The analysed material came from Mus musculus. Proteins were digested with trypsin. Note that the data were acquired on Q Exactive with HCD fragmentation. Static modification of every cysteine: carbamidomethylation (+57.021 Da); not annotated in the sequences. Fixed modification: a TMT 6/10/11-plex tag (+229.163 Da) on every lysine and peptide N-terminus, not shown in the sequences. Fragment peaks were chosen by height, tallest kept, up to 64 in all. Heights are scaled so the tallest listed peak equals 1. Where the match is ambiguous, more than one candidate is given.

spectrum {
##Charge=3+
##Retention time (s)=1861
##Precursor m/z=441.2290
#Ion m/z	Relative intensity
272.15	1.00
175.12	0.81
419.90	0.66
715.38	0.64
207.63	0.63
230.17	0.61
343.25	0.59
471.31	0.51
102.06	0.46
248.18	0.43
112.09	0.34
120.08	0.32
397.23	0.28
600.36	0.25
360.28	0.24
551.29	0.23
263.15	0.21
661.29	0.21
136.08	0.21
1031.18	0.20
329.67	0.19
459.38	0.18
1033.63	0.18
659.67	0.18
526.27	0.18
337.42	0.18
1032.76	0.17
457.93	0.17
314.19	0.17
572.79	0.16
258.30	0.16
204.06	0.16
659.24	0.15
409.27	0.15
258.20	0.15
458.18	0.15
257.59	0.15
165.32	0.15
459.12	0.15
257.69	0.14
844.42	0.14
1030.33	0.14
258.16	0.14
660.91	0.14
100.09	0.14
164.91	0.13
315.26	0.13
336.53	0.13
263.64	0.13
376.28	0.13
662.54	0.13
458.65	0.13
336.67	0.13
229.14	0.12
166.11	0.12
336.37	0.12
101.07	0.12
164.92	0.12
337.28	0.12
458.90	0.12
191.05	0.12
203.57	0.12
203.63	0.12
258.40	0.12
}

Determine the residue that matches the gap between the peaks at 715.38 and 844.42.
The gap equals 129.04 and corresponds to glutamate (E), which has a residue mass of 129.04.

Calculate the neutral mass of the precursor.
That works out to 1320.665 Da: (m/z − 1.00728) × 3.

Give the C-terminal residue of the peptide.
Arginine, symbol R.

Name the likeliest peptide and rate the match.
LQEDEM[Oxidation]RR (95%) or LEQDM[Oxidation]ERR (5%)
Different peptides fit this precursor.

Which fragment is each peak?
175.12 (y1) | 419.90 (precursor-CH4SO+++) | 715.38 (b4) | 230.17 (cleaved tag) | 343.25 (b1) | 471.31 (b2) | 102.06 (imm(E)) | 112.09 (imm(R-NH3)) | 600.36 (b3) | 314.19 (y2-NH3) | 844.42 (b5) | 315.26 (a1) | 166.11 (y2++) | 101.07 (imm(Q))